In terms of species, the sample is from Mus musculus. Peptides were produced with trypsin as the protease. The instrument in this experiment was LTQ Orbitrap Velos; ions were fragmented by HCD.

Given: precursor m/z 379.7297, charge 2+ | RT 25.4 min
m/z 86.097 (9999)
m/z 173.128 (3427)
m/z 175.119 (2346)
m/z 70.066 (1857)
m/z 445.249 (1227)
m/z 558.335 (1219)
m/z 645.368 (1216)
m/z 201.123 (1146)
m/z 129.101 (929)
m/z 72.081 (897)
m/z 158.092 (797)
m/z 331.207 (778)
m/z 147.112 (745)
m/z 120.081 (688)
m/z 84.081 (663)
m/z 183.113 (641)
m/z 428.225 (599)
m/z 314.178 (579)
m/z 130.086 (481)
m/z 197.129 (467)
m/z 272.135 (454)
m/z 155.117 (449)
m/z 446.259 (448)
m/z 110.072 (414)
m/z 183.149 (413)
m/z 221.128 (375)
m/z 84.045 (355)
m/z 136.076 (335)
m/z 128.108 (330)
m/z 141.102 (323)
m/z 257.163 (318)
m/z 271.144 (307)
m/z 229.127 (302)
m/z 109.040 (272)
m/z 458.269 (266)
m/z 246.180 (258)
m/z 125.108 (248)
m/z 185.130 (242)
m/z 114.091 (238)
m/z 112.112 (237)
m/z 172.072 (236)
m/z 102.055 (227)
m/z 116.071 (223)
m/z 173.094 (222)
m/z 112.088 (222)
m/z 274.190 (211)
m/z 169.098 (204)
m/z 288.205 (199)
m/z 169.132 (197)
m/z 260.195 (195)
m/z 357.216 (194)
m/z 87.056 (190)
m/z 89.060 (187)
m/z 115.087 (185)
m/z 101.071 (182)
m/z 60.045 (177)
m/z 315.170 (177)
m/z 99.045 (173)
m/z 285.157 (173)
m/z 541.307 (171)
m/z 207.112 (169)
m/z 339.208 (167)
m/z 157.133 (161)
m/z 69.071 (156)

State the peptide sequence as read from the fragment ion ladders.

For precursor m/z 379.7297 and charge 2+: neutral mass 757.445 Da.

Here is the y series, read from the C-terminus and starting from water plus a proton (19.018):
y1 175.119: +156.101 = R
y2 274.190: +99.071 = V
y3 331.207: +57.017 = G
y4 445.249: +114.042 = N
y5 558.335: +113.086 = L/I
y6 645.368: +87.033 = S
The gap from the last y ion to the whole peptide (MH+) is 113.08, which corresponds to L/I

Calculated mass 757.445 Da; matched peptide LSLNGVR. The steps do not tell L from I, so the letters chosen there are not shown by the ladders.

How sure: 99%
Interpreted peaks:
y1	175.119
y2	274.190
y3	331.207
y4	445.249
y5	558.335
y6	645.368
b2	201.123
y1-NH3	158.092
y2-NH3	257.163
y3-NH3	314.178
y4-NH3	428.225
y5-NH3	541.307
b2-H2O	183.113
a2	173.128
int(NG)	172.072
int(LNG)	285.157
Imm-S	60.045
Imm-V	72.081
Imm-L/I	86.097
Imm-N	87.056
Imm-R-NH3	112.088